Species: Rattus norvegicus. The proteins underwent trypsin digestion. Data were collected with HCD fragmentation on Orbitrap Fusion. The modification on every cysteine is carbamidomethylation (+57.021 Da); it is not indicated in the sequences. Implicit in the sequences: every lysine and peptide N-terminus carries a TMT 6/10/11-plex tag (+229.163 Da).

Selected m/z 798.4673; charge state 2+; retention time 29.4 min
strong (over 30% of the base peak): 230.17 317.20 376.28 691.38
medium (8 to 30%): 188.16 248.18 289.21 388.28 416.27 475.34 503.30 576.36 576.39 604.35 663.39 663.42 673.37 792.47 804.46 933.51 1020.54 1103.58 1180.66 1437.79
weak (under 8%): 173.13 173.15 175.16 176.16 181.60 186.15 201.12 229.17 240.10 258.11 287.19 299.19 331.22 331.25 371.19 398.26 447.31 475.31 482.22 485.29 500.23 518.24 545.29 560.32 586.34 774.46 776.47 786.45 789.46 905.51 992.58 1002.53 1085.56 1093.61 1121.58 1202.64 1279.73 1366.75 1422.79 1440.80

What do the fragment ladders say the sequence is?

With m/z 798.4673 and charge 2+, the precursor has a neutral mass of 1594.920 Da.

Beginning at water plus a proton (19.018), read the y ions from the C-terminus:
y1 376.28: +357.26 = K(+229.16)
y2 475.34: +99.06 = V
y3 576.39: +101.05 = T
y4 663.42: +87.03 = S
y5 792.47: +129.05 = E
y7 992.58: +200.11 = a gap, perhaps L/I + S, or T + V
y9 1180.66: +188.08 = a gap, perhaps G + M, or S + T
y10 1279.73: +99.07 = V
Taking the last y ion from MH+ leaves 316.20 = S with the terminal +229.16

Starting from a proton (1.007), the b series reads from the N-terminus:
b1 317.20: +316.19 = S with the terminal +229.16
b2 416.27: +99.07 = V
b3 503.30: +87.03 = S
b4 604.35: +101.05 = T
b5 691.38: +87.03 = S
b6 804.46: +113.08 = L/I
b7 933.51: +129.05 = E
b8 1020.54: +87.03 = S
b9 1121.58: +101.04 = T
Mass difference, last b ion to MH+ minus H2O: 456.34 = a gap, perhaps K(+229.16) + V

The match is SVSTSLESTVK (calculated mass 1594.918 Da). The mass differences alone cannot distinguish L from I.

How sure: 99%
Assignments:
173.13 int(SL-CO)
201.12 int(SL)
230.17 whole tag
289.21 a1
317.20 b1
376.28 y1
388.28 a2
398.26 b2-H2O
416.27 b2
475.31 a3
475.34 y2
485.29 b3-H2O
503.30 b3
576.36 a4
576.39 y3
586.34 b4-H2O
604.35 b4
663.39 a5
663.42 y4
673.37 b5-H2O
691.38 b5
774.46 y5-H2O
776.47 a6
786.45 b6-H2O
789.46 prec-H2O++
792.47 y5
804.46 b6
933.51 b7
992.58 y7
1002.53 b8-H2O
1020.54 b8
1103.58 b9-H2O
1121.58 b9
1180.66 y9
1202.64 b10-H2O
1279.73 y10